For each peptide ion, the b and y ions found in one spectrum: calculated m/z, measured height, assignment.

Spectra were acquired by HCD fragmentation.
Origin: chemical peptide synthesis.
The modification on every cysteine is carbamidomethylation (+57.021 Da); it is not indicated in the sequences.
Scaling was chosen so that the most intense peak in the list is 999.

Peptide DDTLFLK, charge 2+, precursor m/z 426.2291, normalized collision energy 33
```text
* (736.4240,77) (y6)
* (621.3970,473) (y5)
* (520.3494,404) (y4)
* (407.2653,856) (y3)
* (332.1089,191) (b3)
* (260.1969,776) (y2)
* (231.0612,483) (b2)
* (147.1128,999) (y1)
```

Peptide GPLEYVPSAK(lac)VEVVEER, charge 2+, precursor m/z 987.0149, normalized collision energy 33
```text
* (1818.9484,7) (y15)
* (1705.8643,18) (y14)
* (1576.8217,71) (y13)
* (1413.7584,113) (y12)
* (1314.6899,999) (y11)
* (1217.6372,48) (y10)
* (1130.6052,25) (y9)
* (1059.5681,40) (y8)
* (958.5042,28) (y16++)
* (859.4520,37) (y7)
* (760.3835,31) (y6)
* (707.3828,4) (y12++)
* (659.3399,30) (b6)
* (657.8486,25) (y11++)
* (631.3409,86) (y5)
* (560.2715,54) (b5)
* (532.2725,82) (y4)
* (433.2041,21) (y3)
* (397.2082,82) (b4)
* (304.1616,63) (y2)
* (268.1656,74) (b3)
* (175.1190,42) (y1)
* (155.0815,100) (b2)
```

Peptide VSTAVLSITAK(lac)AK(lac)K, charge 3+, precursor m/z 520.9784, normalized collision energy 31
```text
* (1214.6991,19) (b12)
* (1202.7355,89) (y10)
* (1103.6670,51) (y9)
* (990.5830,131) (y8)
* (903.5510,86) (y7)
* (790.4669,712) (y6)
* (689.4192,664) (y5)
* (658.3770,77) (b7)
* (618.3821,558) (y4)
* (571.3450,17) (b6)
* (458.2609,123) (b5)
* (418.2660,654) (y3)
* (395.7371,188) (y6++)
* (359.1925,198) (b4)
* (347.2289,999) (y2)
* (345.2133,191) (y5++)
* (288.1554,17) (b3)
* (187.1077,179) (b2)
* (147.1128,761) (y1)
```

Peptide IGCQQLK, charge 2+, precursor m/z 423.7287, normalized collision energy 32
```text
* (733.3661,999) (y6)
* (700.3447,9) (b6)
* (676.3447,178) (y5)
* (587.2606,81) (b5)
* (516.3140,60) (y4)
* (459.2020,10) (b4)
* (388.2554,74) (y3)
* (367.1867,20) (y6++)
* (338.6760,50) (y5++)
* (331.1435,41) (b3)
* (260.1969,64) (y2)
* (171.1128,112) (b2)
* (147.1128,289) (y1)
```